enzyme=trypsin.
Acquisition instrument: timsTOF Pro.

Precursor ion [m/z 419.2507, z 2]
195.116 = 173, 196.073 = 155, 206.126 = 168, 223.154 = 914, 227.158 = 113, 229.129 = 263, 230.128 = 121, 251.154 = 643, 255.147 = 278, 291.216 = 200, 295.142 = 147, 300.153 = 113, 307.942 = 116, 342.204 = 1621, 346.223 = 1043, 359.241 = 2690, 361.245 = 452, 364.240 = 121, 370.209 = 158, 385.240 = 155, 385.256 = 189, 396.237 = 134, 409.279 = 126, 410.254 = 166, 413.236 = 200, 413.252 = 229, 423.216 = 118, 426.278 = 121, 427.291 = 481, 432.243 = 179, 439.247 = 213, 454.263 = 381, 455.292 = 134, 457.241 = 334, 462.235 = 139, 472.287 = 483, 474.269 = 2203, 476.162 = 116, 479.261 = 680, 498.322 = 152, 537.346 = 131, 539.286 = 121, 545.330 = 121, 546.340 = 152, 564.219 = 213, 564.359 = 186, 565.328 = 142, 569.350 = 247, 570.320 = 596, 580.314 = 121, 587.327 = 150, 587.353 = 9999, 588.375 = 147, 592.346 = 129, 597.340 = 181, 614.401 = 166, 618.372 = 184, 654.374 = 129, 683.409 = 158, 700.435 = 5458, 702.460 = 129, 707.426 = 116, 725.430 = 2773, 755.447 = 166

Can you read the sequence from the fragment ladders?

The 2+ precursor ion, m/z 419.2507, has neutral mass 836.487 Da.

With water plus a proton (19.018) as the starting point, the y ladder from the C-terminus reads:
y ion 359.241: +340.223 = a stretch of undetermined residues
y ion 474.269: +115.028 = D
y ion 587.353: +113.084 = L/I
y ion 700.435: +113.082 = L/I
What remains between the final y ion and the whole peptide (MH+)? 137.06 = H

b ions read from the N-terminal end; the starting point is a proton (1.007):
b2 251.154: +250.147 = a gap that fits H + L/I (order open)
b3 364.240: +113.086 = L/I
b4 479.261: +115.021 = D
b5 592.346: +113.085 = L/I
Last b ion to MH+ minus water: 227.14 = a gap that fits A + R, or L/I + N, or Q + V (order open)

From these steps alone: HLLDL[gap 227.14]. Any L could be I.

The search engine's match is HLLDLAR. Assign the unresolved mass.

227.14 Da is AR, whose residues add up to 227.138.
Its calculated mass is 836.487 Da, and the precursor gives 836.487.

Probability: 98%
Matched peaks:
ion	m/z
a2	223.154
y2-NH3	229.129
b2	251.154
y6-NH3(2+)	342.204
b3-H2O	346.223
y3	359.241
b3	364.240
y4-NH3	457.241
y4	474.269
b4	479.261
y5-H2O	569.350
y5-NH3	570.320
y5	587.353
b5	592.346
y6-NH3	683.409
y6	700.435